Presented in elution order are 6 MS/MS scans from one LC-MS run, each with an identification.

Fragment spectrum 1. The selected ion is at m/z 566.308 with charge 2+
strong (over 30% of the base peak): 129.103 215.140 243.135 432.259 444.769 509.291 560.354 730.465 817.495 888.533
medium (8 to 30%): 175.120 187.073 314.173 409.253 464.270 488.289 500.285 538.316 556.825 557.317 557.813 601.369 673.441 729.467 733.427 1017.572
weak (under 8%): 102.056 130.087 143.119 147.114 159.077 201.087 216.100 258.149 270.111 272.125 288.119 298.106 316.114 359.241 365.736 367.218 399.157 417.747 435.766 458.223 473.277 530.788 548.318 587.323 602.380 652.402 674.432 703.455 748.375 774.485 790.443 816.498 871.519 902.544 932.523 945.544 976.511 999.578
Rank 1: ADESKLEAIR
P(correct): 0.90
Not ruled out: -
Explained intensity: 14%
Backbone bonds with an ion: 8 of 9
Protein match: Methionine biosynthesis MetW (DEACI_0197, A0A8S0WVG6)
Protein positions: 200-209
Annotated peaks:
102.056	Imm-E
159.077	a(2)
175.120	y(1)
187.073	b(2)
288.119	a(3)
298.106	b(3)-H2O
316.114	b(3)
359.241	y(3)
464.270	y(8)-H2O^2
473.277	y(8)^2
488.289	y(4)
530.788	y(9)^2
601.369	y(5)
729.467	y(6)
816.498	y(7)
945.544	y(8)
Likely also present: IEASGLKGSLR, 2+, precursor 565.83. Ions: b(2) 243.135, b(3) 314.173, y(4) 432.259, y(5) 560.354, y(6) 673.441, y(7) 730.465, y(8) 817.495, y(9) 888.533, y(10) 1017.572

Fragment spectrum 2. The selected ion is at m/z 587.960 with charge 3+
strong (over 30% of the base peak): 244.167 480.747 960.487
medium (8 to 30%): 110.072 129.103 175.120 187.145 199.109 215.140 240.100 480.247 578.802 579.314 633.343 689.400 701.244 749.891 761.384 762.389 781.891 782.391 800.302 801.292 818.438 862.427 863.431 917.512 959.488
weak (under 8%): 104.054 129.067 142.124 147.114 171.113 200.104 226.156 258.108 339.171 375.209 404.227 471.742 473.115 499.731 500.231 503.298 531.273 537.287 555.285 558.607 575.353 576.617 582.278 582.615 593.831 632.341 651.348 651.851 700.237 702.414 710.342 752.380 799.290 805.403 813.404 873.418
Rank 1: AQNM(ox)DLTQGDREVLR
P(correct): 0.90
Not ruled out: -
Explained intensity: 13%
Backbone bonds with an ion: 5 of 14
Protein match: Na+/Pi-cotransporter protein (DEACI_1305, A0A8S0WF42)
Protein positions: 420-434
Annotated peaks:
104.054	Imm-M
175.120	y(1)
200.104	b(2)
537.287	y(9)^2
582.278	p-NH3^3
582.615	p-NH3^3+i
593.831	y(10)^2
651.348	y(11)^2
651.851	y(11)^2+i
749.891	y(13)-CH4SO^2
781.891	y(13)^2
782.391	y(13)^2+i
Likely also present: LTPTEEVTGAR, 2+, precursor 587.31. Ions: b(2) 215.140, y(4) 404.227, y(5) 503.298, y(6) 632.341, y(7) 761.384, y(8) 862.427, y(9) 959.488

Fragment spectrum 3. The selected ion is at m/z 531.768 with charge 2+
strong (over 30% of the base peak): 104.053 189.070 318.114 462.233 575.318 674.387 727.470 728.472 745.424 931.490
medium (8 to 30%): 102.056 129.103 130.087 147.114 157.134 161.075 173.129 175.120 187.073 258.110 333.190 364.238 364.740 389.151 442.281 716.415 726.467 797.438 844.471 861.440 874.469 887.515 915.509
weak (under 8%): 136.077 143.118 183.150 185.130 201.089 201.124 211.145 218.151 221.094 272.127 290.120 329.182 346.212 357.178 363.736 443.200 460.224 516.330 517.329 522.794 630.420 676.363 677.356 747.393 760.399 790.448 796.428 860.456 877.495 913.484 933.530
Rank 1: MGEAVLESAR
P(correct): 0.99
Not ruled out: -
Explained intensity: 58%
Backbone bonds with an ion: 8 of 9
Protein match: UPF0210 protein DEACI_1811 (DEACI_1811, A0A8S0W2Z5)
Protein positions: 168-177
Annotated peaks:
102.056	Imm-E
104.053	Imm-M
161.075	a(2)
175.120	y(1)
187.073	int GE
189.070	b(2)
201.089	int EA
258.110	int GEA
290.120	a(3)
318.114	b(3)
329.182	y(6)-NH3^2
333.190	y(3)
357.178	int GEAV
389.151	b(4)
462.233	y(4)
575.318	y(5)
674.387	y(6)
745.424	y(7)
874.469	y(8)
913.484	y(9)-H2O
931.490	y(9)

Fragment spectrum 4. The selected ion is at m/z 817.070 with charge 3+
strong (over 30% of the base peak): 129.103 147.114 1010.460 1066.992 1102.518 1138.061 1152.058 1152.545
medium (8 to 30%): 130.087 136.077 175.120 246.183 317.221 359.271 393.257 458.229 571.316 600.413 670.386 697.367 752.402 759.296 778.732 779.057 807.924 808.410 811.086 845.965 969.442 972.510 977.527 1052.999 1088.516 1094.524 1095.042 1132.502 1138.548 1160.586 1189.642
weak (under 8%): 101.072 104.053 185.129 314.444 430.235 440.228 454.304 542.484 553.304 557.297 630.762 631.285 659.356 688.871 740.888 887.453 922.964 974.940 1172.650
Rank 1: DEDNREPLYQGMTDRAGALAVK
P(correct): 0.90
Not ruled out: -
Explained intensity: 54%
Backbone bonds with an ion: 12 of 21
Protein match: Oligopeptidase F (DEACI_1797, A0A8S0WN92)
Protein positions: 84-105
Annotated peaks:
101.072	Imm-Q
104.053	Imm-M
129.103	y(1)-H2O
130.087	y(1)-NH3
136.077	Imm-Y
147.114	y(1)
185.129	int AL
246.183	y(2)
317.221	y(3)
393.257	y(8)^2
659.356	y(13)^2
697.367	y(19)^3
740.888	y(14)^2
759.296	b(6)
778.732	y(21)^3
845.965	y(16)^2
969.442	b(8)
974.940	b(17)^2
1010.460	b(18)^2
1066.992	b(19)^2
1102.518	b(20)^2
1132.502	b(9)
1152.058	b(21)^2
1189.642	y(12)

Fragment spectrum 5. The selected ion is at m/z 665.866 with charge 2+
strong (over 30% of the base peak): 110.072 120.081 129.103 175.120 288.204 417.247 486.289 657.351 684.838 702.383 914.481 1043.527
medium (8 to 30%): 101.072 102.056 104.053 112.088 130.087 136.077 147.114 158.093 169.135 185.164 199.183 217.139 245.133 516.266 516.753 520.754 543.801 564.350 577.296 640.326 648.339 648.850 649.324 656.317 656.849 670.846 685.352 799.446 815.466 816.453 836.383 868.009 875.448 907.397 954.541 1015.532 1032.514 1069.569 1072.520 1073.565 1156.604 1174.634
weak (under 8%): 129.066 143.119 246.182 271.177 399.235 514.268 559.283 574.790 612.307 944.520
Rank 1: MLDRLGLDELR
P(correct): 0.99
Not ruled out: -
Explained intensity: 57%
Backbone bonds with an ion: 8 of 10
Protein match: Sulfite reductase (NADPH) (DEACI_1836, A0A8S0VWS6)
Protein positions: 275-285
Annotated peaks:
102.056	Imm-E
104.053	Imm-M
112.088	Imm-R-NH3
158.093	y(1)-NH3
175.120	y(1)
217.139	a(2)
245.133	b(2)
271.177	y(2)-NH3
288.204	y(2)
399.235	y(3)-H2O
417.247	y(3)
486.289	y(8)^2
514.268	y(4)-H2O
516.266	b(4)
543.801	y(9)^2
657.351	p-NH3^2
685.352	y(6)-NH3
702.383	y(6)
799.446	b(7)
815.466	y(7)
914.481	b(8)
954.541	y(8)-NH3
1015.532	a(9)
1043.527	b(9)
1069.569	y(9)-NH3
1156.604	b(10)

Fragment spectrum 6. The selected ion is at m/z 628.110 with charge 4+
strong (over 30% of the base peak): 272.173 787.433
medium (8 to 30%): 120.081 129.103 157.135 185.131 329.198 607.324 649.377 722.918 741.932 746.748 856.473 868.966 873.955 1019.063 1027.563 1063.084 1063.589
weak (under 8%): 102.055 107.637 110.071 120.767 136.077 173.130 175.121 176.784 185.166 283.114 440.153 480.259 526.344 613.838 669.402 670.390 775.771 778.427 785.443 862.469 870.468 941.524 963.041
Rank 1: LAETLKEEISQLIREQLKDPR
P(correct): 0.90
Not ruled out: -
Explained intensity: 44%
Backbone bonds with an ion: 6 of 20
Protein match: Ribosome-binding factor A (rbfA, A0A8S0XZP9)
Protein positions: 9-29
Annotated peaks:
102.055	Imm-E
157.135	a(2)
175.121	y(1)
185.131	b(2)
272.173	y(2)
741.932	y(12)^2
746.748	b(19)^3
775.771	y(19)^3
785.443	b(7)
868.966	b(15)-NH3^2
941.524	b(16)^2
1027.563	b(9)

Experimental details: Organism(s): Acididesulfobacillus acetoxydans. The sample: strain: DSM 29876; material: cells; medium: anoxic basal medium with glycerol and yeast extract; time: mid-exponential phase; treatment: nitrate as electron acceptor (20 mM nitrate). Proteins were cut into peptides with trypsin. Precursors were fragmented using HCD; instrument: Orbitrap Exploris 480.